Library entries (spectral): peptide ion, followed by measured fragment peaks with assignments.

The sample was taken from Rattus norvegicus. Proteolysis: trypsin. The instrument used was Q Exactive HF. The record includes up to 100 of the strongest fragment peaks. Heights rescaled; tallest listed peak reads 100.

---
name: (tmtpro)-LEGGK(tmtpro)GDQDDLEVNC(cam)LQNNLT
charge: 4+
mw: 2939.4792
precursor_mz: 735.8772
peak_list:
  - [110.071, 3.2]
  - [120.065, 5.6, "y1"]
  - [120.081, 1.6]
  - [136.076, 1.4]
  - [173.056, 1.4, "GD internal"]
  - [183.113, 2.2]
  - [184.071, 2.0]
  - [194.647, 1.6]
  - [200.139, 1.9]
  - [201.123, 3.0]
  - [214.118, 1.6, "VN internal"]
  - [215.139, 1.6, "y2-H2O"]
  - [226.082, 1.7]
  - [229.093, 2.5, "NN internal"]
  - [230.170, 2.5]
  - [233.149, 2.2, "y2"]
  - [233.180, 1.6]
  - [242.150, 1.7, "LQ internal"]
  - [243.109, 1.6, "QN internal"]
  - [243.134, 2.0, "LE internal"]
  - [244.093, 2.2, "DQ internal"]
  - [246.127, 2.0]
  - [275.081, 5.2, "NC(cam) internal"]
  - [283.139, 1.7]
  - [297.155, 1.5]
  - [305.214, 4.3, "cleaved tag"]
  - [323.098, 1.5]
  - [323.225, 2.4]
  - [340.125, 2.8]
  - [342.093, 1.8]
  - [342.177, 2.5, "NNL internal"]
  - [357.152, 2.4, "QNN internal"]
  - [359.120, 2.5, "DQD internal"]
  - [374.149, 2.1, "VNC(cam) internal"]
  - [388.165, 3.4, "NC(cam)L internal"]
  - [388.288, 3.2]
  - [390.303, 1.6, "a1"]
  - [402.180, 2.0, "C(cam)LQ internal"]
  - [418.298, 10.4, "b1"]
  - [451.320, 3.2]
  - [453.209, 2.1]
  - [470.236, 2.1, "LQNN internal"]
  - [516.223, 2.1, "NC(cam)LQ internal"]
  - [604.361, 7.3, "b3"]
  - [613.239, 2.0]
  - [630.265, 1.9]
  - [661.382, 3.6, "b4"]
  - [727.281, 1.9]
  - [744.306, 1.6]
  - [781.441, 2.2]
  - [826.352, 1.6]
  - [840.365, 1.7]
  - [857.392, 1.8]
  - [1065.691, 2.3, "a5"]
  - [1075.675, 6.1, "b5-H2O"]
  - [1077.511, 3.7]
  - [1093.682, 37.2, "b5"]
  - [1104.598, 1.7]
  - [1109.613, 1.4]
  - [1132.696, 3.0, "b6-H2O"]
  - [1150.707, 11.5, "b6"]
  - [1247.723, 3.6, "b7-H2O"]
  - [1265.734, 32.7, "b7"]
  - [1319.639, 1.8]
  - [1347.682, 1.9]
  - [1375.781, 1.8, "b8-H2O"]
  - [1393.793, 9.5, "b8"]
  - [1437.794, 1.7]
  - [1462.708, 6.4]
  - [1466.720, 4.8]
  - [1470.882, 1.3]
  - [1489.804, 1.4]
  - [1508.819, 15.2, "b9"]
  - [1575.791, 1.5]
  - [1604.832, 4.8]
  - [1606.823, 5.1, "b10-NH3"]
  - [1622.845, 1.6]
  - [1623.846, 100.0, "b10"]
  - [1704.836, 2.7]
  - [1708.846, 2.7]
  - [1708.935, 2.8, "a11"]
  - [1718.918, 1.8, "b11-H2O"]
  - [1736.930, 24.3, "b11"]
  - [1819.967, 1.4]
  - [1836.973, 8.3]
  - [1847.959, 6.8, "b12-H2O"]
  - [1865.972, 57.3, "b12"]
  - [1897.930, 1.4]
  - [1937.047, 1.4]
  - [1947.028, 2.5, "b13-H2O"]
  - [1964.038, 12.5]
  - [2061.066, 2.3, "b14-H2O"]
  - [2078.084, 8.1]
  - [2084.032, 1.7]
  - [2130.091, 1.7]
  - [2147.104, 4.2]
  - [2211.125, 2.6]
  - [2214.077, 5.3]
  - [2221.094, 2.2, "b15-H2O"]
  - [2238.111, 11.2]
ID confidence: very strong